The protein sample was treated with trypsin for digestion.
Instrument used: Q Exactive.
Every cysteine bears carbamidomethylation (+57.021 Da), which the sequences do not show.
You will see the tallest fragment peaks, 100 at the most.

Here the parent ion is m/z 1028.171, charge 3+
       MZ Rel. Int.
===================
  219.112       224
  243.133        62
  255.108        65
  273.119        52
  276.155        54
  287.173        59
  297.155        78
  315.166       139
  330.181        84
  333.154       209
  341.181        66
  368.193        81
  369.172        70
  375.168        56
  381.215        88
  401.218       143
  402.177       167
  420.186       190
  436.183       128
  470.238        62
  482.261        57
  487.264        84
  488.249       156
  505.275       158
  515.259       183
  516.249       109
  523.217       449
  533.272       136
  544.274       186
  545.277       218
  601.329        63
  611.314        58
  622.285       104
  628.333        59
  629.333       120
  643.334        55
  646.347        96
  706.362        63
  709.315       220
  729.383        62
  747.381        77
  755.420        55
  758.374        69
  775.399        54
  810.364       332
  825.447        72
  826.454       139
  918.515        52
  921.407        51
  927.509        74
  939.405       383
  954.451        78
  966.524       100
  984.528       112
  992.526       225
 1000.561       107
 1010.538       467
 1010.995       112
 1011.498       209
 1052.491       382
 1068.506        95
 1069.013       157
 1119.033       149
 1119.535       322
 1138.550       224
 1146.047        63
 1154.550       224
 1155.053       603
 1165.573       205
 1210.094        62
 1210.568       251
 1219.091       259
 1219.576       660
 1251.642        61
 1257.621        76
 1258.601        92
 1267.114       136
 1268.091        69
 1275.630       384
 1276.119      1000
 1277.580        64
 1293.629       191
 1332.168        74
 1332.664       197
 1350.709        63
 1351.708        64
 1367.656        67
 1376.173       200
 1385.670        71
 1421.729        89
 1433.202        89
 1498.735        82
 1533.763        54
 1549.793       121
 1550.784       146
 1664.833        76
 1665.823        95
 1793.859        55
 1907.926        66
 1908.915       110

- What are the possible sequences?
  #1 FANSLLEATDLNEDQKQLLETSVSCEK (0.99)

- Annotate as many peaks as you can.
  276.16 [y2]; 436.18 [y3]; 523.22 [y4]; 622.29 [y5]; 709.32 [y6]; 810.36 [y7]; 939.41 [y8]; 1052.49 [y9]; 1165.57 [y10]; 1293.63 [y11]; 1421.73 [y12]; 1549.79 [y13]; 1793.86 [y15]; 954.45 [y16(2+)]; 1011.00 [y17(2+)]; 1068.51 [y18(2+)]; 1119.03 [y19(2+)]; 1154.55 [y20(2+)]; 1332.17 [y23(2+)]; 219.11 [b2]; 333.15 [b3]; 420.19 [b4]; 533.27 [b5]; 646.35 [b6]; 775.40 [b7]; 921.41 [y8-H2O]; 1146.05 [y20-NH3(2+)]; 1210.57 [y21-NH3(2+)]; 1267.11 [y22-NH3(2+)]; 402.18 [b4-H2O]; 515.26 [b5-H2O]; 516.25 [b5-NH3]; 629.33 [b6-NH3]; 758.37 [b7-NH3]; 505.28 [a5]; 243.13 [int(LE)]; 255.11 [int(ANS-H2O)]; 273.12 [int(ANS)]; 297.16 [int(NSL-H2O)]; 315.17 [int(NSL)]; 1011.50 [y17(2+) isotope]; 1069.01 [y18(2+) isotope]; 1119.54 [y19(2+) isotope]; 1155.05 [y20(2+) isotope]; 1332.66 [y23(2+) isotope]; 1550.78 [y13 isotope]

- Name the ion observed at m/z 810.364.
  m/z 810.364 is due to y7, that is, the last 7 residues (TSVSCEK), charge 1+.

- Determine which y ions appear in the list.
  y2, y3, y4, y5, y6, y7, y8, y9, y10, y11, y12, y13, y15, y16, y17, y18, y19, y20 and y23.

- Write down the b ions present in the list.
  b2, b3, b4, b5, b6 and b7.